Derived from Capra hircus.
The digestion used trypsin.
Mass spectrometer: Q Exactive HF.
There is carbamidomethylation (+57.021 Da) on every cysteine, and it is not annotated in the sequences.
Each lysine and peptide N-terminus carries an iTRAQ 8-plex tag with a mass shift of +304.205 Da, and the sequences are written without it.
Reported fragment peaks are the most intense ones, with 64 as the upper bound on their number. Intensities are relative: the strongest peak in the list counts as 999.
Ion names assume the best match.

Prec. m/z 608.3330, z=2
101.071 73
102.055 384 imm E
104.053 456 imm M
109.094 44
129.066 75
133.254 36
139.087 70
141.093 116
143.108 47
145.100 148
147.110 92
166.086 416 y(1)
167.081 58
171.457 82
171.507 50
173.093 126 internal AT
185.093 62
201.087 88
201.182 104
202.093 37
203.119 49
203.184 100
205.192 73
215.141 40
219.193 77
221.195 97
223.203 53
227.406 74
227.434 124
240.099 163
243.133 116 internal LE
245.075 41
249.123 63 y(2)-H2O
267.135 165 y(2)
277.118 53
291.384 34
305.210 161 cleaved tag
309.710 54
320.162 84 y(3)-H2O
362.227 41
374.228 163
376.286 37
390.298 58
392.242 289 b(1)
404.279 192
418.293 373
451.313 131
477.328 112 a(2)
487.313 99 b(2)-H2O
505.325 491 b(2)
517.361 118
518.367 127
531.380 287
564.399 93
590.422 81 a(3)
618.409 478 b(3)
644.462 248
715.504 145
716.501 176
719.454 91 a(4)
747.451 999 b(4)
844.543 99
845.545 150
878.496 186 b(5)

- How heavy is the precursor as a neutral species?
  1214.651 Da, which is the difference m/z − 1.00728 multiplied by 2.

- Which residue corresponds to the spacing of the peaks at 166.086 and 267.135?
  The step is 101.049; threonine (T) has residue mass 101.048 and matches it.

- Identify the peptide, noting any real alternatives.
  SLLEMATF
Confidence: secure

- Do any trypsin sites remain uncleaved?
  Zero missed sites.

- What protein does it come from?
  Enhancer of filamentation 1 (A0A8C2RX72), residues 868 to 875 (not unique: other genes encoding it, 9).